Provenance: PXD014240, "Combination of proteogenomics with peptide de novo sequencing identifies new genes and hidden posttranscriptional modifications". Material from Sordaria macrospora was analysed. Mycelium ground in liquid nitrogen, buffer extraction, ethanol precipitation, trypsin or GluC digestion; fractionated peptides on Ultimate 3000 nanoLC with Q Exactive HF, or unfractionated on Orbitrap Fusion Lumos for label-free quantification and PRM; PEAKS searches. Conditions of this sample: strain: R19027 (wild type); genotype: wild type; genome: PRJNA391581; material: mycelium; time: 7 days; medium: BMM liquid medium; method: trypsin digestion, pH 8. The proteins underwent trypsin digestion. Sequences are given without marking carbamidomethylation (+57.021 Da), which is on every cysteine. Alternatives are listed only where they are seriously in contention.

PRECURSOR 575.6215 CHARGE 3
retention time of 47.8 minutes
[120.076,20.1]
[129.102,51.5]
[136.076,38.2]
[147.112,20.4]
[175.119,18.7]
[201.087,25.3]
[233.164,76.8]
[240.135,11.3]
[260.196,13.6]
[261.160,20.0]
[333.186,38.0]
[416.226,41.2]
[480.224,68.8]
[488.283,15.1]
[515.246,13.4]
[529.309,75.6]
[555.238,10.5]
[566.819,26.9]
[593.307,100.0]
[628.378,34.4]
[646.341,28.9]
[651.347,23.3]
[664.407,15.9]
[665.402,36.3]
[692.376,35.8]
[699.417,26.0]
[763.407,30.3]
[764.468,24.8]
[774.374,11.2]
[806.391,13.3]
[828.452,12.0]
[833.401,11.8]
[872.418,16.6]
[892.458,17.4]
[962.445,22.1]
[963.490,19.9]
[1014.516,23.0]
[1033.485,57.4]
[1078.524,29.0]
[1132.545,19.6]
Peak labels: 175.119 y1 +R, 333.186 y3 +GT, 480.224 y4 +M(+15.99), 593.307 y5 +I, 692.376 y6 +V, 763.407 y7 +A, 892.458 y8 +E, 963.490 y9 +A, 1078.524 y10 +D, 806.391 y14²⁺, 261.160 b2 +LF, 833.401 b7, 962.445 b8 +E, 1033.485 b9 +A, 1132.545 b10 +V, 416.226 y4-CH4SO, 529.309 y5-CH4SO, 628.378 y6-CH4SO, 699.417 y7-CH4SO, 828.452 y8-CH4SO, 1014.516 y10-CH4SO, 233.164 a2, 201.087 int. AE
Rank 1: LFEEKDAEAVIM(+15.99)GTR
Certainty: 0.99
Lower-ranked matches: none
Mods: oxidation on M12 | Molecular formula: C74H121N19O26S | Calculated monoisotopic mass: 1723.8451 Da | Protein: Mannose-1-phosphate guanyltransferase (SMACR_06963, A0A8S8ZJ48) | Residues: 146-160 | Observed mass: 1723.843 Da | Residues the ladder does not order: E3-K5, G13-T14